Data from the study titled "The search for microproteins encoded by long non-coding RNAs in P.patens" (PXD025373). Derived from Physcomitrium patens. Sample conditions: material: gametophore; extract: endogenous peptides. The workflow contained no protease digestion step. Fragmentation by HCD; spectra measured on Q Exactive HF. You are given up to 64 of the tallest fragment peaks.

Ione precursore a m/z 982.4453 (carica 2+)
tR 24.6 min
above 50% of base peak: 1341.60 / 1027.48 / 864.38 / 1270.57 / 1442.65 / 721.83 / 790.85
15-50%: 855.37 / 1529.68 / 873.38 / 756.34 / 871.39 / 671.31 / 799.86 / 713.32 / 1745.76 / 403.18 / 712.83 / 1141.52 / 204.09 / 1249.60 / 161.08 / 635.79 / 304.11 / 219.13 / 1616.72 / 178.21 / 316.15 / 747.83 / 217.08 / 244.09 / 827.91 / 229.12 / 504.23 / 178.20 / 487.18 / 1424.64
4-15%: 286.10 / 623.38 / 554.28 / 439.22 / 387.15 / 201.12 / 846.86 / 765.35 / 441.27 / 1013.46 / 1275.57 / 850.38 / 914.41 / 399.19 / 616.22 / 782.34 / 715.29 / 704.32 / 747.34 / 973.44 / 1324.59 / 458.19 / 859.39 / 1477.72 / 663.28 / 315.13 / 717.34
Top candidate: AGDNEEVRGVNEATSSEVT [almost certain, 99%]
Modifications: none
Formula: C77H126N24O36
Share of listed intensity explained: 74%
Cleavages seen: 13 of 18
Source protein: RanBD1 domain-containing protein (LOC112280360, A0A2K1KUM8)
Protein positions: 2-20
Observed mass: 1962.876 Da
Peak assignments: 1341.60 = b13; 1027.48 = b10; 864.38 = b17-H2O++; 1270.57 = b12; 1442.65 = b14; 721.83 = b14++; 1529.68 = b15; 873.38 = b17++; 756.34 = b15-H2O++; 871.39 = b8; 671.31 = b13++; 799.86 = b16-H2O++; 713.32 = b14-NH3++; 1745.76 = b17; 403.18 = internal SSEV; 712.83 = b14-H2O++; 1141.52 = b11; 1249.60 = y12; 635.79 = b12++; 304.11 = internal SSE; 219.13 = y2; 1616.72 = b16; 316.15 = internal SEV; 217.08 = internal SE; 244.09 = b3; 229.12 = internal EV; 504.23 = y5-H2O; 487.18 = b5; 1424.64 = b14-H2O; 286.10 = internal SSE-H2O; 201.12 = y2-H2O; 765.35 = b15++; 914.41 = b18-NH3++; 616.22 = b6; 715.29 = b7; 973.44 = precursor-H2O++; 1324.59 = b13-NH3; 1477.72 = y14; 315.13 = internal NEA